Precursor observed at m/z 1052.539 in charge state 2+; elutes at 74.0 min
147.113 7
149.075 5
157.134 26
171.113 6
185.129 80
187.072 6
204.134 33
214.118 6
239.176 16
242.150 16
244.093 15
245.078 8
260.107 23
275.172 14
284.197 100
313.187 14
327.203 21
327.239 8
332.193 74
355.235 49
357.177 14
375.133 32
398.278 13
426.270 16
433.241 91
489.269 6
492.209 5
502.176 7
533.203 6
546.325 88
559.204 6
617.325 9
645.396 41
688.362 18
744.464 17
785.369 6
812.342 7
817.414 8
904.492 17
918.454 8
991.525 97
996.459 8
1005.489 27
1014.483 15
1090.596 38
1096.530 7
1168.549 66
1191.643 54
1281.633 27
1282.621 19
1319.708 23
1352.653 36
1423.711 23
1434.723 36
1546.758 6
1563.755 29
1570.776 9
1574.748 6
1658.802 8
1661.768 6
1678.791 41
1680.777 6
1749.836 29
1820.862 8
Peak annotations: y(1) = 147.113, y(2) = 204.134, y(3) = 275.172, y(4) = 332.193, y(5) = 433.241, y(6) = 546.325, y(7) = 645.396, y(8) = 744.464, y(9) = 904.492, y(10) = 991.525, y(11) = 1090.596, y(12) = 1191.643, y(13) = 1319.708, y(14) = 1434.723, y(15) = 1563.755, y(16) = 1678.791, y(17) = 1749.836, y(18) = 1820.862, b(2) = 185.129, b(3) = 284.197, b(4) = 355.235, b(5) = 426.270, b(8) = 785.369, b(10) = 1014.483, y(15)-NH3 = 1546.758, y(16)-NH3 = 1661.768, b(10)-H2O = 996.459, b(11)-NH3 = 1096.530, a(2) = 157.134, a(4) = 327.239, a(5) = 398.278, int(VA) = 171.113, int(AD) = 187.072, int(VAA) = 242.150, int(DQ) = 244.093, int(DE) = 245.078, int(C[+57.0215]V) = 260.107, int(VAAD) = 357.177
Ranked matches: {"ALVAADEDQTVSC[+57.0215]VVLTGAGK": "90%"}
PTMs: carbamidomethylation on C13
Formula: C88H150N24O33S
Explained intensity: 74%
Bond coverage: 19 of 20
Precursor neutral mass: 2103.063 Da

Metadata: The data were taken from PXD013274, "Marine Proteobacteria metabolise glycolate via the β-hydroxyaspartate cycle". Species of origin: Paracoccus denitrificans PD1222. The sample: strain: PD1222; material: cells; time: mid-exponential phase; extract: SDS lysate, tryptic peptides (SP3). The enzyme used for digestion was trypsin. What were the spectra measured on? Q Exactive.